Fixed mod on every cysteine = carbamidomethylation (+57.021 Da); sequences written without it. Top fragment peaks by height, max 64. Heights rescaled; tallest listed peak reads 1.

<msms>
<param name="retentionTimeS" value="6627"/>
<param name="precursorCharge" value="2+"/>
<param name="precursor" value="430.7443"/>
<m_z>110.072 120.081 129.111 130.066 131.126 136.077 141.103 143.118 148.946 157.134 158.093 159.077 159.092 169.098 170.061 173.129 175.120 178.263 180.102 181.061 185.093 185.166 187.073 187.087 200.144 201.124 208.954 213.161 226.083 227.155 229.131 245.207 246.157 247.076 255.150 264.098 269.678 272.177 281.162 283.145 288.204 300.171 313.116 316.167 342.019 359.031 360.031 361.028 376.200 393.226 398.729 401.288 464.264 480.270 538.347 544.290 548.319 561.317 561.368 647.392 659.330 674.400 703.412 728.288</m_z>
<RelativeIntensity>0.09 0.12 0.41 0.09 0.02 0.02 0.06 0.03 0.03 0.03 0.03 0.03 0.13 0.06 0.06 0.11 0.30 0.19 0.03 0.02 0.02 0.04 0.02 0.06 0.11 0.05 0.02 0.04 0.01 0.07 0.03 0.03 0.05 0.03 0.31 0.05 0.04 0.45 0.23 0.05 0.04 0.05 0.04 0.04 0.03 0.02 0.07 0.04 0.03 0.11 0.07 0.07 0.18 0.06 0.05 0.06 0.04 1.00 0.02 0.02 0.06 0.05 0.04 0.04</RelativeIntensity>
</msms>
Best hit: WLPAFAR
Assignment confidence: very high
PTMs: none
Molecular formula: C43H61N11O8
Mass error: +4.2 ppm
Protein's organism: Rhizobium etli
Peaks accounted for:
* 175.120 = y1
* 246.157 = y2
* 393.226 = y3
* 464.264 = y4
* 561.317 = y5
* 281.162 = y5^2
* 674.400 = y6
* 300.171 = b2
* 158.093 = y1-NH3
* 229.131 = y2-NH3
* 376.200 = y3-NH3
* 544.290 = y5-NH3
* 272.177 = a2
* 141.103 = int(PA-CO)
* 169.098 = int(PA)
* 316.167 = int(PAF)
* 120.081 = imm(F)
* 159.092 = imm(W)

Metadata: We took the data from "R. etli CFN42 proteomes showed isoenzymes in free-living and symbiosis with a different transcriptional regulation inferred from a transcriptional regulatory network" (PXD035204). The sample was taken from Rhizobium etli CFN 42. Recorded for this sample: strain: CFN42; material: bacteroids from root nodules; setting: symbiosis with Phaseolus vulgaris; time: 18 days post-inoculation. Enzyme used for proteolysis: trypsin. MS/MS on LTQ, fragmentation by HCD.